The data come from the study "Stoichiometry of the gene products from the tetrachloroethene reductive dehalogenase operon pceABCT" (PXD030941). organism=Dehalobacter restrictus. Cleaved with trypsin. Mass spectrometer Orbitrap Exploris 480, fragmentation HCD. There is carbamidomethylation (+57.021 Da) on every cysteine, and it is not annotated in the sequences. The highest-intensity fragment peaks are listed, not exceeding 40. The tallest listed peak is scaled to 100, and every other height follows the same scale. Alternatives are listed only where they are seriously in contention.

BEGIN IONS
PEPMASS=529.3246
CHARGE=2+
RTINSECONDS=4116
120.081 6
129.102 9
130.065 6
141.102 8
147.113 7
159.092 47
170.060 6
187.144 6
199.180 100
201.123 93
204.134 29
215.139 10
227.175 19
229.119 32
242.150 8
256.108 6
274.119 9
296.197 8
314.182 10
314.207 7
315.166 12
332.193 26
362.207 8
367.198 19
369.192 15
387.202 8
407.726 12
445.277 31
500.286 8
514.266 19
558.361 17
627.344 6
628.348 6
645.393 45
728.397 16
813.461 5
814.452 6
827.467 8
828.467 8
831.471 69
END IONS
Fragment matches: y1 at 147.113, y2 at 204.134, y3 at 332.193, y4 at 445.277, y5 at 558.361, y6 at 645.393, y7 at 831.471, b2 at 227.175, b4 at 500.286, y1-H2O at 129.102, y3-H2O at 314.182, y3-NH3 at 315.166, y7-H2O at 813.461, y7-NH3 at 814.452, y7-NH3^2+ at 407.726, a2 at 199.180, internal SI at 201.123, internal LQ at 242.150, internal WS-H2O at 256.108, internal WS at 274.119, internal SIL-H2O at 296.197, internal SIL at 314.207, internal IWS-H2O at 369.192, internal IWS at 387.202, immonium W at 159.092
Assignment: LIWSILQGK
ID confidence: very high
Could also be: none found
Modifications: none
Calculated mass: 1056.6332 Da
Precursor error: +1.4 ppm
Matched intensity: 79%
Source protein: Uncharacterized protein (GQ588_11020, A0A857DLX4)
Residues the ladder does not order: none
Likely interfering peptide: DLVTIFYGK, charge 2, m/z 528.29; its peaks: b2 at 229.119, y3 at 367.198, y4 at 514.266, y6 at 728.397, y7 at 827.467